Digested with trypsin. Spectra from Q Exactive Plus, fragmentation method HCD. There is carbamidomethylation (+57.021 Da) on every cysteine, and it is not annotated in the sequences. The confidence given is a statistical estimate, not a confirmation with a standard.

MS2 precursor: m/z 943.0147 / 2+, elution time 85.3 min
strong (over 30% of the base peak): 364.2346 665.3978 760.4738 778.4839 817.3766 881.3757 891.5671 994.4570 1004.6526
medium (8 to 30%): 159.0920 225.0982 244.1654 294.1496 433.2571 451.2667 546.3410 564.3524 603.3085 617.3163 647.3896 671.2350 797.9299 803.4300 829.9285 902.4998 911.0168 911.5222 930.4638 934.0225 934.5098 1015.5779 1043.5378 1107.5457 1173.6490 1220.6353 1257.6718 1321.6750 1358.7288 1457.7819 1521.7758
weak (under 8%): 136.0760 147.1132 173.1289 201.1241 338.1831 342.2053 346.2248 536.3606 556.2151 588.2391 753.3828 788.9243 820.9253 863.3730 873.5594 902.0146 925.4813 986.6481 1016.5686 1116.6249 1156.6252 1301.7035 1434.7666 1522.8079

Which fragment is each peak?
- 147.1132: y1
- 173.1289: internal-SL-CO
- 201.1241: internal-SL
- 225.0982: internal-HS
- 294.1496: y2
- 338.1831: internal-IHS
- 346.2248: b3-H2O
- 364.2346: b3
- 433.2571: b4-H2O
- 451.2667: b4
- 546.3410: b5-H2O
- 556.2151: y4
- 564.3524: b5
- 647.3896: b6-H2O
- 665.3978: b6
- 671.2350: y5
- 760.4738: b7-H2O
- 778.4839: b7
- 797.9299: y14-CH4SO 2+
- 817.3766: y7-CH4SO
- 820.9253: y14-H2O 2+
- 829.9285: y14 2+
- 863.3730: y7-H2O
- 873.5594: b8-H2O
- 881.3757: y7
- 891.5671: b8
- 911.0168: parent-CH4SO 2+
- 911.5222: parent-CH4SO 2+ iso1
- 930.4638: y8-CH4SO
- 986.6481: b9-H2O
- 994.4570: y8
- 1004.6526: b9
- 1107.5457: y9
- 1156.6252: y10-CH4SO
- 1220.6353: y10
- 1257.6718: y11-CH4SO
- 1321.6750: y11
- 1434.7666: y12

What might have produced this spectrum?
LIHSLTLLIPIDM(ox)DM(ox)K
Estimated confidence: 99%

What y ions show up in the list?
y1, y2, y4, y5, y7, y8, y9, y10, y11, y12 and y14.

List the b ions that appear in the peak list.
b3, b4, b5, b6, b7, b8 and b9.

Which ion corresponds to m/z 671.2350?
mz=671.2350; ion=y5; description=the last 5 residues (DMDMK), charge 1+

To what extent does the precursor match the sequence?
Against the calculated m/z of 943.0123, the error is +2.5 ppm.